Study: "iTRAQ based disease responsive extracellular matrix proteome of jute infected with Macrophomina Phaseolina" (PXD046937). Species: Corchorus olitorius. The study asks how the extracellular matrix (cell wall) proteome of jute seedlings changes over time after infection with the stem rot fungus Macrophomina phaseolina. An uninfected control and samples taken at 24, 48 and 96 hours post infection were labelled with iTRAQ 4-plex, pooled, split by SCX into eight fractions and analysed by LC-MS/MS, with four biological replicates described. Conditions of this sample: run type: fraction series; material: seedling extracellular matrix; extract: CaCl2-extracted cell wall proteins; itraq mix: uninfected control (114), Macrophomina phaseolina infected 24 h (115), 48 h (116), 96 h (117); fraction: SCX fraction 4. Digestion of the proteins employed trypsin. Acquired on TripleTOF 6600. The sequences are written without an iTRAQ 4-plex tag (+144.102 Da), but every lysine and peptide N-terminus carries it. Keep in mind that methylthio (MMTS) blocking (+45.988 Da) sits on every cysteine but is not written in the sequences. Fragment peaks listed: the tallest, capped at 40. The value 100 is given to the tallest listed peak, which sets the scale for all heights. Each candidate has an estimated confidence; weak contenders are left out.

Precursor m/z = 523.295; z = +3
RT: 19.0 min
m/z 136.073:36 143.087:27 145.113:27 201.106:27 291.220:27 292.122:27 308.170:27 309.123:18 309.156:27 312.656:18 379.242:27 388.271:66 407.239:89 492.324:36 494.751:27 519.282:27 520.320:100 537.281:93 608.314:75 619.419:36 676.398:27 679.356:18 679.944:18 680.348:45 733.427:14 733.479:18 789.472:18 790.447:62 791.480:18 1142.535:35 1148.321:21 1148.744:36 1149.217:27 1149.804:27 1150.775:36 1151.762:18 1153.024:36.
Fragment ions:
537.281 y5+
608.314 y6+
679.356 y7+
308.170 b1+
407.239 b2+
520.320 b3+
676.398 b5+
733.427 b6+
790.447 b7+
379.242 a2+
492.324 a3+
136.073 Imm-Y
Top hit: YVIVGGGVAAGYAAR
Match probability: 99%
Elemental formula: C69[13C]3H114N19[15N]O19; Calculated mass: 1566.8640 Da; Explained intensity: 46%; Backbone bonds with an ion: 9 of 14; Protein: monodehydroascorbate reductase (NADH) (COLO4_29787, A0A1R3HD85); Taxon: Corchorus olitorius; Measured neutral mass: 1566.863 Da; Residues the ladder does not order: V4-G5, G11-R15